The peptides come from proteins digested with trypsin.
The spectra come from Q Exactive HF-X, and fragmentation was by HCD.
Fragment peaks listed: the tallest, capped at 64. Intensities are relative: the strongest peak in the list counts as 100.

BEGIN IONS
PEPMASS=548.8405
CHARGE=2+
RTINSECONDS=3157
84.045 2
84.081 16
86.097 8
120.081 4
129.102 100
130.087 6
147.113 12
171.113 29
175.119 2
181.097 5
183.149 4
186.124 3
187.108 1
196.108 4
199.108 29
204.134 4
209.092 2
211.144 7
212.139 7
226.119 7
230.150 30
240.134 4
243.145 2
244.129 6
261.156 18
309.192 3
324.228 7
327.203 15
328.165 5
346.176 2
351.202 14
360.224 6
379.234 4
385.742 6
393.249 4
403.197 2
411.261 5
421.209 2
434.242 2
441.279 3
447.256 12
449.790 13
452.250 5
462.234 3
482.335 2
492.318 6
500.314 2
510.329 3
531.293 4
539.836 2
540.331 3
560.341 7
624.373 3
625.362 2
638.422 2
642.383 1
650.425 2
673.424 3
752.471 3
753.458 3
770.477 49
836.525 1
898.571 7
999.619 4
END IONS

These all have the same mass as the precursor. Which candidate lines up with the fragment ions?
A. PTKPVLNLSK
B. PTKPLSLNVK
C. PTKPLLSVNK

PTKPLLSVNK, candidate C.

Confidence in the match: 0.99
Identified fragments: [(129.102, "y1-H2O"), (770.477, "y7"), (230.150, "int. TK"), (171.113, "a2"), (199.108, "b2"), (261.156, "y2"), (84.081, "imm. K-NH3"), (327.203, "b3"), (449.790, "y8^2+"), (147.113, "y1"), (447.256, "y4"), (86.097, "imm. L/I"), (211.144, "int. PL"), (324.228, "int. PLL"), (560.341, "y5"), (212.139, "int. TK-H2O"), (898.571, "y8"), (244.129, "y2-NH3"), (130.087, "y1-NH3"), (385.742, "y7^2+"), (360.224, "y3"), (181.097, "b2-H2O"), (411.261, "int. PLLS"), (999.619, "y9"), (183.149, "int. PL-CO"), (510.329, "int. PLLSV"), (753.458, "y7-NH3"), (673.424, "y6"), (752.471, "y7-H2O"), (309.192, "b3-H2O"), (624.373, "int. PLLSVN"), (540.331, "precursor-NH3^2+"), (441.279, "y8-NH3^2+"), (500.314, "y9^2+"), (243.145, "y2-H2O"), (650.425, "b6"), (539.836, "precursor-H2O^2+"), (836.525, "b8"), (187.108, "int. SV")]